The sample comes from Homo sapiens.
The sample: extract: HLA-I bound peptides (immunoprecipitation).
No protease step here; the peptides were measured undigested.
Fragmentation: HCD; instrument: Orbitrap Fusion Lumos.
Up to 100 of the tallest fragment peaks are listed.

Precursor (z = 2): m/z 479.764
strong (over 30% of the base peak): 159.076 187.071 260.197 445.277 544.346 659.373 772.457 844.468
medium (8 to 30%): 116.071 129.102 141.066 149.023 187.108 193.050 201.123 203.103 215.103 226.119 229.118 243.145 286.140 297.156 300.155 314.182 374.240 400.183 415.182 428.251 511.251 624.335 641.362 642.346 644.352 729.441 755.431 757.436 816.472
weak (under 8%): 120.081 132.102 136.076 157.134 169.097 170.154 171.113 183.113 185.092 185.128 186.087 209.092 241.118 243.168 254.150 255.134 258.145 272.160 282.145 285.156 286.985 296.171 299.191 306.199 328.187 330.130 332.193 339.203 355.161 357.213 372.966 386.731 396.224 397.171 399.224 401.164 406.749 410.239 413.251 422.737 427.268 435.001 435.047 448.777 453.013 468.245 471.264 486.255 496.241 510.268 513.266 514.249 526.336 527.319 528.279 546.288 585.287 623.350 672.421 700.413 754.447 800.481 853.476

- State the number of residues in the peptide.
  Length: 9 residues.

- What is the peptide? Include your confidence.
  DALDVANKI
Probability: 99%

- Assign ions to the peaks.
  132.102 y1; 157.134 int(AL-CO); 159.076 a2; 171.113 int(VA); 185.128 int(AL); 186.087 int(AN); 187.071 b2; 187.108 int(DV-CO); 201.123 int(LD-CO); 215.103 int(DV); 229.118 int(LD); 243.145 int(NK); 243.168 y2-NH3; 260.197 y2; 272.160 a3; 282.145 b3-H2O; 285.156 int(VAN); 286.140 int(DVA); 300.155 b3; 314.182 int(ANK); 328.187 int(LDV); 357.213 y3-NH3; 374.240 y3; 386.731 y7 2+; 397.171 b4-H2O; 399.224 int(ALDV); 400.183 int(DVAN); 413.251 int(VANK); 415.182 b4; 427.268 y4-H2O; 428.251 y4-NH3; 445.277 y4; 486.255 a5; 496.241 b5-H2O; 514.249 b5; 527.319 y5-NH3; 544.346 y5; 585.287 b6; 641.362 y6-H2O; 642.346 y6-NH3; 659.373 y6; 754.447 y7-H2O; 755.431 y7-NH3; 772.457 y7

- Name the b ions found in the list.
  b2, b3, b4, b5 and b6.

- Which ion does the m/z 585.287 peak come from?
  The peak at m/z 585.287 is assigned to b6, which represents the first 6 residues (DALDVA), charge 1+.